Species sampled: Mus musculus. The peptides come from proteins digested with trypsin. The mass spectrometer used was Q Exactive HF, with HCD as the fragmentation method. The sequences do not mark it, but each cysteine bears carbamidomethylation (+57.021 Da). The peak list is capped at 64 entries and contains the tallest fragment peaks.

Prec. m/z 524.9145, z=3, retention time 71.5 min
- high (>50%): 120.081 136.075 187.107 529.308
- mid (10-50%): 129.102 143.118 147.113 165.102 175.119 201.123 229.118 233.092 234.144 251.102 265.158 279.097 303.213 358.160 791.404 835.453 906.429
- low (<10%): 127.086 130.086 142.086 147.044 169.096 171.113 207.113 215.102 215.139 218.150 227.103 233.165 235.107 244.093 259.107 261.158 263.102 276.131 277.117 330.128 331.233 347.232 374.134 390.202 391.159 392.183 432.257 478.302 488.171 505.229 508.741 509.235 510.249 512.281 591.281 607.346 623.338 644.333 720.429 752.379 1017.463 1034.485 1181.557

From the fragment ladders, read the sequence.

The neutral mass is 1571.722 Da for the 3+ precursor at m/z 524.9145.

y series from the C-terminal end, starting value H2O + H+ (19.018):
y1 175.119: +156.101 = R
y2 303.213: +128.094 = K
y3 432.257: +129.044 = E
y4 529.308: +97.051 = P
y5 644.333: +115.025 = D
y6 791.404: +147.071 = F
y7 906.429: +115.025 = D
y8 1034.485: +128.056 = Q
y9 1181.557: +147.072 = F
Difference between MH+ and the last y ion: 391.17 = a stretch of undetermined residues

b series (read from the N-terminus; start 1.007, a proton):
b2 279.097: +278.090 = a gap that fits D + Y, or F + M, or M + M(+15.99) (order open)
b3 392.183: +113.086 = L/I

These singly charged ions give only part of the sequence: {278.090}LFQDFDPEKR. L stands for leucine or isoleucine, which have the same mass.

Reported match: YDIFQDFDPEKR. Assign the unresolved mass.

- YD: calculated 278.090, observed 278.090
Calculated mass 1571.726 Da; observed 1571.722 Da.

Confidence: 99%
Peak annotations:
ion	m/z
F immonium	120.081
Y immonium	136.075
y1	175.119
internal DI-CO	201.123
internal PE	227.103
internal DI	229.118
internal IF-CO	233.165
internal DF-CO	235.107
internal QD	244.093
a2	251.102
internal IF	261.158
internal DF	263.102
y4++	265.158
internal FQ	276.131
b2	279.097
y2	303.213
internal FQD	391.159
b3	392.183
y3	432.257
y8-H2O++	508.741
y8-NH3++	509.235
y4-NH3	512.281
y4	529.308
y9++	591.281
y5	644.333
y6	791.404
y7	906.429
y8-NH3	1017.463
y8	1034.485
y9	1181.557